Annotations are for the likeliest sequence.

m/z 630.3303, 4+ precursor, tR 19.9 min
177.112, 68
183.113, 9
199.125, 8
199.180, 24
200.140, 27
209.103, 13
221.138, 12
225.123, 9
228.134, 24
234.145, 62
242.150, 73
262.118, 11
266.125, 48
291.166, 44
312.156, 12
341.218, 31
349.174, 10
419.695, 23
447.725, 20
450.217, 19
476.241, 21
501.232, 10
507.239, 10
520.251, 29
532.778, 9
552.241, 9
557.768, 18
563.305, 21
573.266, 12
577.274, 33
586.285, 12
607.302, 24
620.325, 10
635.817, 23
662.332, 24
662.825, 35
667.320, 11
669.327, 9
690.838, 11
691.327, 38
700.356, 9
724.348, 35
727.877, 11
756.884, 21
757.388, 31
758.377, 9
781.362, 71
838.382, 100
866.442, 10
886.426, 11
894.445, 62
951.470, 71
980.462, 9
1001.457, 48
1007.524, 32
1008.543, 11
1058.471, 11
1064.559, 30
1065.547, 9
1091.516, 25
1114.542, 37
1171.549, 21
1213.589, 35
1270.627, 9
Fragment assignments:
m/z 234.145: y2
m/z 349.174: y3
m/z 450.217: y4
m/z 563.305: y5
m/z 700.356: y6
m/z 757.388: y7
m/z 886.426: y8
m/z 1001.457: y9
m/z 501.232: y9++
m/z 1114.542: y10
m/z 557.768: y10++
m/z 1213.589: y11
m/z 607.302: y11++
m/z 727.877: y13++
m/z 266.125: b2
m/z 577.274: b5
m/z 724.348: b6
m/z 838.382: b7
m/z 419.695: b7++
m/z 951.470: b8
m/z 476.241: b8++
m/z 1064.559: b9
m/z 532.778: b9++
m/z 662.332: y12-H2O++
m/z 662.825: y12-NH3++
m/z 200.140: int NL-CO
m/z 228.134: int NL
m/z 242.150: int LQ
m/z 262.118: int FN
m/z 312.156: int PDV
m/z 341.218: int NLL
m/z 573.266: int PDVFN
m/z 1065.547: b9 13C
Possible sequences:
1. AH[+57.0215]PDVFNLLLQVLDEGHLTDSK | 40%
2. [+57.0215]-AHPDVFNLLLQVLDEGHLTDSK | 20%
3. AHPD[+57.0215]VFNLLLQVLDEGHLTDSK | 5%
Neutral mass: 2517.292 Da

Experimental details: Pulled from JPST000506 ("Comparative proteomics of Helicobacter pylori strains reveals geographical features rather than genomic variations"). Sample conditions: organism: Helicobacter pylori. Proteins were cut into peptides with trypsin.